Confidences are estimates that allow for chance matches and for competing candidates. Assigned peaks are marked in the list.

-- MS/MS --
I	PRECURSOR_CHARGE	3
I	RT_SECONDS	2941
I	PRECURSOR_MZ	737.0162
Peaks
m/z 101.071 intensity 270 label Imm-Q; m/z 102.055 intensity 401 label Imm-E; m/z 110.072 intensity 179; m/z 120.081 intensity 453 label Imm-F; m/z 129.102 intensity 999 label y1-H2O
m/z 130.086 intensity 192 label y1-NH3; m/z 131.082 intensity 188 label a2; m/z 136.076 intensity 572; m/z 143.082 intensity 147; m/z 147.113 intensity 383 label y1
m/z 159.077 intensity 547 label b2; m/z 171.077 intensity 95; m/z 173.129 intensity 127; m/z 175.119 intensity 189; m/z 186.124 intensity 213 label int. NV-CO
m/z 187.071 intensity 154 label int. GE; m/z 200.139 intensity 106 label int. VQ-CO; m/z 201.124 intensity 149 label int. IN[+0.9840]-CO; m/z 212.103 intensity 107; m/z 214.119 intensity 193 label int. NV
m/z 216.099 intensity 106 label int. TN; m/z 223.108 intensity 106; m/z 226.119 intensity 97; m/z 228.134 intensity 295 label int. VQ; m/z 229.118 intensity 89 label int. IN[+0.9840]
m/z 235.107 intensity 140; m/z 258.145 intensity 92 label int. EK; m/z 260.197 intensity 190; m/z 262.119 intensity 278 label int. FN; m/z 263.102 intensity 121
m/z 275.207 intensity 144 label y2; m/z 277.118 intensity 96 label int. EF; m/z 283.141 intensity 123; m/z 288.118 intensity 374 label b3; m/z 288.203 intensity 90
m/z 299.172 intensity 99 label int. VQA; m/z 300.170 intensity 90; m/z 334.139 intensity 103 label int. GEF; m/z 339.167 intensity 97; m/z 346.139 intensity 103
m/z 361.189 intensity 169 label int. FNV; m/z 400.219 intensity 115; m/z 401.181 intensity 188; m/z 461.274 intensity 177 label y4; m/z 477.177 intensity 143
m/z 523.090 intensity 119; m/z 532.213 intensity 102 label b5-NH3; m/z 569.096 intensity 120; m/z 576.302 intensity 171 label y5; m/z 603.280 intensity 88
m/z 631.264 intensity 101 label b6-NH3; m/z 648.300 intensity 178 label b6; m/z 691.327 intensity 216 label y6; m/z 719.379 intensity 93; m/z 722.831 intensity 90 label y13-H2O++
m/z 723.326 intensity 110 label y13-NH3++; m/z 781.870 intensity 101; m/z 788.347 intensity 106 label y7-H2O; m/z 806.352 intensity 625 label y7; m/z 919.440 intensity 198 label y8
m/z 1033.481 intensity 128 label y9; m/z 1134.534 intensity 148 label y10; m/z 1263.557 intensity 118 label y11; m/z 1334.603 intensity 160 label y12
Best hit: TGEFNVVQAETNIN[+0.9840]DDGEKK
ID confidence: very high
Calculated mass: 2208.0182 Da
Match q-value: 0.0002
Taxon: Drosophila melanogaster
Order taken from the database: T1-G2, F4-V6, V7-Q8, G17-E18

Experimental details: Organism of origin: Drosophila melanogaster. Enzyme used for proteolysis: trypsin. The mass spectrometer used was Q Exactive, with HCD as the fragmentation method.